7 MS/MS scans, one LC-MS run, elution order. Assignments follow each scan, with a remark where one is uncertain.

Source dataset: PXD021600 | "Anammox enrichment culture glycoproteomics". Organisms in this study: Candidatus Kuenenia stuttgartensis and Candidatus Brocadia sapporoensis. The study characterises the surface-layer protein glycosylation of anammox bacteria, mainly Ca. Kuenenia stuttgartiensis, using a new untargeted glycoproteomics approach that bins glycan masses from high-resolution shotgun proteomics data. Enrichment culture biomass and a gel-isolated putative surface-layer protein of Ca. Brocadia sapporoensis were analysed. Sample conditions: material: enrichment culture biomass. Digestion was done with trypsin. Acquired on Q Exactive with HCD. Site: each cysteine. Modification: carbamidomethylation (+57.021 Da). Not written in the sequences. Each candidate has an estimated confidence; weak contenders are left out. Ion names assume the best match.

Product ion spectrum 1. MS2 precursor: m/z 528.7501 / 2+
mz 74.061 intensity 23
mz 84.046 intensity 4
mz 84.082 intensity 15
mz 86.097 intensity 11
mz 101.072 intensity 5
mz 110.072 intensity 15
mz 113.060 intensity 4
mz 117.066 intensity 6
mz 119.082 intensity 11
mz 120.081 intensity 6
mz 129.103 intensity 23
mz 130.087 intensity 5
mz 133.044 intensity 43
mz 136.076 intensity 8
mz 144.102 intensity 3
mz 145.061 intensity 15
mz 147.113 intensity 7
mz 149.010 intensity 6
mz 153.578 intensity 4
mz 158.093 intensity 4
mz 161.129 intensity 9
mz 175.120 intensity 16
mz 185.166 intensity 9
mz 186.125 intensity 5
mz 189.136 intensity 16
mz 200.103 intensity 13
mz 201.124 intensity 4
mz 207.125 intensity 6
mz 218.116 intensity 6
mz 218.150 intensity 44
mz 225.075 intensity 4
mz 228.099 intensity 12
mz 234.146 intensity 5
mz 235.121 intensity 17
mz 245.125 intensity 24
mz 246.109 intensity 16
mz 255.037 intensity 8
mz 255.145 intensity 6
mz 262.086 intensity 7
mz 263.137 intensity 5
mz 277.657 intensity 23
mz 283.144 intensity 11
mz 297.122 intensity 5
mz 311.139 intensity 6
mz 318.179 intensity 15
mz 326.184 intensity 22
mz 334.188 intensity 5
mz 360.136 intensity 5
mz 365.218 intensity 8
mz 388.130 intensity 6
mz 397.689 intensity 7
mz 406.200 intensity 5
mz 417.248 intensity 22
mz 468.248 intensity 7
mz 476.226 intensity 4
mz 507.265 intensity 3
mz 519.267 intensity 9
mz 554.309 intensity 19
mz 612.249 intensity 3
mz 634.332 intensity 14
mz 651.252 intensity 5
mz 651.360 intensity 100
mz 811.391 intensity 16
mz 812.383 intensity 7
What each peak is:
y(1) 175.120
y(2) 318.179
y(3) 417.248
y(4) 554.309
y(4)++ 277.657
y(5) 651.360
y(5)++ 326.184
y(6) 811.391
y(6)++ 406.200
b(2) 145.061
b(3) 246.109
y(1)-NH3 158.093
y(5)-NH3 634.332
y(6)-NH3++ 397.689
y(8)-H2O++ 476.226
b(3)-H2O 228.099
b(4)-H2O 388.130
a(2) 117.066
a(3) 218.116
int(PH-CO) 207.125
int(PH) 235.121
int(TC) 262.086
int(PHV) 334.188
imm. T 74.061
imm. H 110.072
imm. C(cam) 133.044
Suggested sequence: SGTCPHVE[Methyl]R [0.85]

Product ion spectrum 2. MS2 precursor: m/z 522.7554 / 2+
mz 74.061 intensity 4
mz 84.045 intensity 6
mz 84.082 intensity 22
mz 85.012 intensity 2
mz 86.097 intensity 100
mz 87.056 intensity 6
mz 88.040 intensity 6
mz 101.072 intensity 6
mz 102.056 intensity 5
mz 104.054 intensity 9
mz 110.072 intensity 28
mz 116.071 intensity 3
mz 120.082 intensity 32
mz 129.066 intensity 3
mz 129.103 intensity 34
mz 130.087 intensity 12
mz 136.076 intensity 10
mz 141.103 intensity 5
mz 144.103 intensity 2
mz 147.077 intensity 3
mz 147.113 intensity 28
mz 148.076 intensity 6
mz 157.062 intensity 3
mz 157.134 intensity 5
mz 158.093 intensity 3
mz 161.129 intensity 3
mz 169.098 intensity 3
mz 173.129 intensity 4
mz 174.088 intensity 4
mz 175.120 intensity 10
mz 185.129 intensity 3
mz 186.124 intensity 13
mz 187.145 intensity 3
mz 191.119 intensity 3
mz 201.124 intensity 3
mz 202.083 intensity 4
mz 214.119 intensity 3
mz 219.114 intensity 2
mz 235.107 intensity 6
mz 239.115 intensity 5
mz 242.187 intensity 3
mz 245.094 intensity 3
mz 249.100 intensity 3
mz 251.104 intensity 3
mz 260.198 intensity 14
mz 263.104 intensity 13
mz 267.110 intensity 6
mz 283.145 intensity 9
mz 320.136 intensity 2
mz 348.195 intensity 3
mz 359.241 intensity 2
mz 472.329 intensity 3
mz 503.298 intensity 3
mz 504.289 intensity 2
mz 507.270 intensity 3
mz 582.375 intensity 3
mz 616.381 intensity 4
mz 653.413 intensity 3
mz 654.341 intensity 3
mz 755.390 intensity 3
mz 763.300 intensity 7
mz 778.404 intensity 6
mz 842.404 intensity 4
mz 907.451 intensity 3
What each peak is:
y(1) 175.120
y(4) 507.270
y(5) 654.341
y(6) 755.390
b(2) 202.083
y(1)-NH3 158.093
a(1) 87.056
a(2) 174.088
imm. T 74.061
imm. F 120.082
Suggested sequence: NSSTFNAFR picked at isotope +1 [0.80]

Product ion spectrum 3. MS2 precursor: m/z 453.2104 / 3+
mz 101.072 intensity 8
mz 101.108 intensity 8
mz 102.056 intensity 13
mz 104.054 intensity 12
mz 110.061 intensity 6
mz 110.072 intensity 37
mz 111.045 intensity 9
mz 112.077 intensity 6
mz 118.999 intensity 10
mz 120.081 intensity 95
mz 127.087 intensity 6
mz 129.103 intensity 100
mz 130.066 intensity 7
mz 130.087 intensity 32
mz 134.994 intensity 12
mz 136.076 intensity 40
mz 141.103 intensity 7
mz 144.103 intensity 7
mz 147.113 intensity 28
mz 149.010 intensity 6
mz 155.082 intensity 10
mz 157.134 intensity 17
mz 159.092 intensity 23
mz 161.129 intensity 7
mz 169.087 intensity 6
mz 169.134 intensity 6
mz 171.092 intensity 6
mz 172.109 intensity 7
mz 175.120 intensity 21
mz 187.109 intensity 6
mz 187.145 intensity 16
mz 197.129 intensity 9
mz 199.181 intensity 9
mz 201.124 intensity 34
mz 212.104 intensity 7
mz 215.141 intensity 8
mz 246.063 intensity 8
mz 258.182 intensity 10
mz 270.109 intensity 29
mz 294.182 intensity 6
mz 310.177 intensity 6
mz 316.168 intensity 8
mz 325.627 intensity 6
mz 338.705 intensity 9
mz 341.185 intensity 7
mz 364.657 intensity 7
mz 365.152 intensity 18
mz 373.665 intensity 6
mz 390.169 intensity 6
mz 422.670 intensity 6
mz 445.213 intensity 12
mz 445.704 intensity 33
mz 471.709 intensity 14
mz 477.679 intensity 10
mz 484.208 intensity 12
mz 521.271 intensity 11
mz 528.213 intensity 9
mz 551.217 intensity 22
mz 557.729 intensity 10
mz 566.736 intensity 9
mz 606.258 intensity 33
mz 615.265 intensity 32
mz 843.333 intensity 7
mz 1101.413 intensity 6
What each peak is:
y(1) 147.113
y(2) 294.182
y(5)++ 373.665
y(9)++ 566.736
y(10)++ 615.265
b(10)++ 606.258
y(1)-H2O 129.103
y(1)-NH3 130.087
y(5)-H2O++ 364.657
y(5)-NH3++ 365.152
y(6)-H2O 843.333
y(7)-H2O++ 471.709
y(9)-H2O++ 557.729
a(1) 101.108
int(PGD) 270.109
int(PGDVD) 484.208
imm. F 120.081
imm. W 159.092
Suggested sequence: KPGDVDVEWFK with a calcium ion in place of two protons (+37.947 Da) (unlocalised) [0.90]

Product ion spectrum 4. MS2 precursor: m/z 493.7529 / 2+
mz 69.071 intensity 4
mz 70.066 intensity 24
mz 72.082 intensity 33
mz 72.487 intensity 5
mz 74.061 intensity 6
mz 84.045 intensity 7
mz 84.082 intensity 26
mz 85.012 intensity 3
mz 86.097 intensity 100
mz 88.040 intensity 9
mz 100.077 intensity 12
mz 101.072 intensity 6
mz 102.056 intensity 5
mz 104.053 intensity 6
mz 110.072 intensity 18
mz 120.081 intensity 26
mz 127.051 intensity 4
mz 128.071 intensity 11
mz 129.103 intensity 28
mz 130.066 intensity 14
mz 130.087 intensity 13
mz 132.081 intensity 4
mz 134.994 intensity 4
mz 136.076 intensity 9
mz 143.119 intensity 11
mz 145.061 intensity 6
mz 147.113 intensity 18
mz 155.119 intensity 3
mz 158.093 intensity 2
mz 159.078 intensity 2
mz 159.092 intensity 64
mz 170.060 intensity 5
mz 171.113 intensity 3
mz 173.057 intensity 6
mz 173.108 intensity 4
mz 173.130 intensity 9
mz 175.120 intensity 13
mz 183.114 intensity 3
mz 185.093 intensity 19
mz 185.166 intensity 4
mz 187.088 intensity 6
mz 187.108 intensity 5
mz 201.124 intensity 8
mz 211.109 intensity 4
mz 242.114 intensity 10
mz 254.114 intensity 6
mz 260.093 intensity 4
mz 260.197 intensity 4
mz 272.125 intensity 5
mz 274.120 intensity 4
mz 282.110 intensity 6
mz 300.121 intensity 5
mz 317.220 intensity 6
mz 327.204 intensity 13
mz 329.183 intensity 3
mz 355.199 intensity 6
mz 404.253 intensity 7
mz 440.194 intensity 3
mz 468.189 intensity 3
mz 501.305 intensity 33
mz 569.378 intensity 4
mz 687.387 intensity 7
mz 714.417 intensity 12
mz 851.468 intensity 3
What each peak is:
y(1) 147.113
y(2) 260.197
y(3) 317.220
y(4) 404.253
y(5) 501.305
y(6) 687.387
b(1) 128.071
b(2) 185.093
b(3) 300.121
y(1)-H2O 129.103
y(1)-NH3 130.087
b(3)-H2O 282.110
b(4)-H2O 468.189
a(1) 100.077
a(3) 272.125
int(SG-H2O) 127.051
int(GI-CO) 143.119
int(SG) 145.061
int(GI) 171.113
int(GD) 173.057
int(PSG) 242.114
int(PSGI) 355.199
imm. P 70.066
imm. V 72.082
imm. K-NH3 84.082
imm. L/I 86.097
imm. D 88.040
imm. W 159.092
Suggested sequence: [Formyl]-VGDWPSGIK [0.80]

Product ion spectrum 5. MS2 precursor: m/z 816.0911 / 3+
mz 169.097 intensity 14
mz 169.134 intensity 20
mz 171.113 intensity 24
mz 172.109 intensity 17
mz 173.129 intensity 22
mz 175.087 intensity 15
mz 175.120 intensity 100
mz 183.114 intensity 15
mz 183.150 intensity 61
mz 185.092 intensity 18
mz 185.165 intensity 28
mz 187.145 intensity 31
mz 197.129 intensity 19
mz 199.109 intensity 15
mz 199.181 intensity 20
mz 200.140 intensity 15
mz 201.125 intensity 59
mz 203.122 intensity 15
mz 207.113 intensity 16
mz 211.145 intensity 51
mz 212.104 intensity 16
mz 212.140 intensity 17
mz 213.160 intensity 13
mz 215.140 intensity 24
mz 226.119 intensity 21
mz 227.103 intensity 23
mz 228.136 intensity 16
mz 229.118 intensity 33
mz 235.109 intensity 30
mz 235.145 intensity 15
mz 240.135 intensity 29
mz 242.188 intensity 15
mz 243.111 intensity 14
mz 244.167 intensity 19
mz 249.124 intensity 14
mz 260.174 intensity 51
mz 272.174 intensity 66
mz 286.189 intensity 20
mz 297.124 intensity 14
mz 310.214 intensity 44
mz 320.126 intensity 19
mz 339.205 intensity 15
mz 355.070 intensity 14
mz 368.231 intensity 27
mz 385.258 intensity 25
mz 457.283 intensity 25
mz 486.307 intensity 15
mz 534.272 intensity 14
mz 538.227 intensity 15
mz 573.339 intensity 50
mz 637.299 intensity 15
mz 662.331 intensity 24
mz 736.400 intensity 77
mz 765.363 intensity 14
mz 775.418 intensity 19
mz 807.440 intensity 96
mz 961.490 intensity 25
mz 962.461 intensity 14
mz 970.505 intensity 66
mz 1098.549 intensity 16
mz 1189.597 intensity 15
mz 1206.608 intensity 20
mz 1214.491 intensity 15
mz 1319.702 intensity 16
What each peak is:
y(1) 175.120
y(3) 385.258
y(4) 486.307
y(5) 573.339
y(6) 736.400
y(7) 807.440
y(8) 970.505
b(2) 242.188
y(3)-NH3 368.231
y(4)-NH3++ 235.145
int(PIV) 310.214
int(PIVF) 457.283
Suggested sequence: KLPIVFFCNNNQYAYSTPLR picked at isotope +1 [0.85]

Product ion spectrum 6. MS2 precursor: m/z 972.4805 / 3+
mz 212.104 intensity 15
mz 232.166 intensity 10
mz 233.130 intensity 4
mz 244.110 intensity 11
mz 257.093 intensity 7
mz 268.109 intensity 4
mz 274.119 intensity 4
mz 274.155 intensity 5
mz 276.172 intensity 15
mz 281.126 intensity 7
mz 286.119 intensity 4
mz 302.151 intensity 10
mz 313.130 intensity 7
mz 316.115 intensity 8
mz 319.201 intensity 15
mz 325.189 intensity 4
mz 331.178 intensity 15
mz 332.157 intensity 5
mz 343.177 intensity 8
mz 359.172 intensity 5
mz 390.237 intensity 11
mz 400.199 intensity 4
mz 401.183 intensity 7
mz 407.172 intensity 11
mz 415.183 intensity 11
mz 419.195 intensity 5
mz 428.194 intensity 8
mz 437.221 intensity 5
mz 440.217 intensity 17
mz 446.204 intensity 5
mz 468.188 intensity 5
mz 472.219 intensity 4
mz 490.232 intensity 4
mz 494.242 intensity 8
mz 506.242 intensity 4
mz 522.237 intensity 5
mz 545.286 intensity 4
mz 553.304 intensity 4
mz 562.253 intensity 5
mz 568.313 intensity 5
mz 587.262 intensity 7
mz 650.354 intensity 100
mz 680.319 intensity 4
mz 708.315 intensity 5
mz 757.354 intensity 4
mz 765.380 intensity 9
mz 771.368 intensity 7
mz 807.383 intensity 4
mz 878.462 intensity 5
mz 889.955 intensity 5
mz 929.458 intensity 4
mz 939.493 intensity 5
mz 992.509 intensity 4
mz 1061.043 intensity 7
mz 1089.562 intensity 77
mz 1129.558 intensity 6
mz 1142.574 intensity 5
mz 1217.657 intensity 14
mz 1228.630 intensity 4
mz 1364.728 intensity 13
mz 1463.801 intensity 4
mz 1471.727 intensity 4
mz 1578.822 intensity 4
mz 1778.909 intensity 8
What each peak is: -
Suggested sequence: none found

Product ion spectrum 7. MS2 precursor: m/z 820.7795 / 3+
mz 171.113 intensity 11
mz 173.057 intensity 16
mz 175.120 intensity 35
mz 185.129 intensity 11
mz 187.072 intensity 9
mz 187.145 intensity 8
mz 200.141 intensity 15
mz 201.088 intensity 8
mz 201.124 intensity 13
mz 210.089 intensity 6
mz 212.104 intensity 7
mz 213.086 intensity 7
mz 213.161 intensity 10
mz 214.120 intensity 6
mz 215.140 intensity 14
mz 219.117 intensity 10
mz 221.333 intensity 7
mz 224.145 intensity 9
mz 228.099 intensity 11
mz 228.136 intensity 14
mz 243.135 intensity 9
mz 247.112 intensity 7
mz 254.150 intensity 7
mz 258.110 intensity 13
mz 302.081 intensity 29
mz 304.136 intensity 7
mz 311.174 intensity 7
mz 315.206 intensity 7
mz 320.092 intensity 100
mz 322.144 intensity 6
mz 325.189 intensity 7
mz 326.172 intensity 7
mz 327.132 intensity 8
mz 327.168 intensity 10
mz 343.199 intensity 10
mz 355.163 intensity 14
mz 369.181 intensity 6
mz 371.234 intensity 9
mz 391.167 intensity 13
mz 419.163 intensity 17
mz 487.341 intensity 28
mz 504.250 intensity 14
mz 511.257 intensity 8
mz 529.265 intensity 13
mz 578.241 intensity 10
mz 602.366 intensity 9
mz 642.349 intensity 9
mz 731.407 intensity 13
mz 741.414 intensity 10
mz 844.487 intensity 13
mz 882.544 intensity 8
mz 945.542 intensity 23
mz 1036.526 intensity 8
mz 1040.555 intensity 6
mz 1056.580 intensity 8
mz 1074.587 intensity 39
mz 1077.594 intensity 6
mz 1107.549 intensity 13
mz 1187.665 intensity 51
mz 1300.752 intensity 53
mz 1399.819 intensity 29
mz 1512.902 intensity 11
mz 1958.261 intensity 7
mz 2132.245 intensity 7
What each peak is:
y(1) 175.120
y(4) 487.341
y(5) 602.366
y(6) 731.407
y(7) 844.487
y(8) 945.542
y(9) 1074.587
y(10) 1187.665
y(11) 1300.752
y(12) 1399.819
y(13) 1512.902
b(2) 173.057
b(3) 320.092
b(4) 419.163
y(3)-NH3++ 200.141
y(9)-H2O 1056.580
b(3)-H2O 302.081
b(4)-CH4SO 355.163
a(4) 391.167
int(LG) 171.113
int(AL) 185.129
int(GE) 187.072
int(TL-CO) 187.145
int(EA) 201.088
int(VL) 213.161
int(TL) 215.140
int(M[Oxidation]V-CO) 219.117
int(LE) 243.135
int(M[Oxidation]V) 247.112
int(GEA) 258.110
int(GM[Oxidation]V) 304.136
int(ASAL) 343.199
int(SALV) 371.234
Suggested sequence: N[Deamidated]GM[Oxidation]VLGEASALVILETLEDALKR picked at isotope +1 [0.90]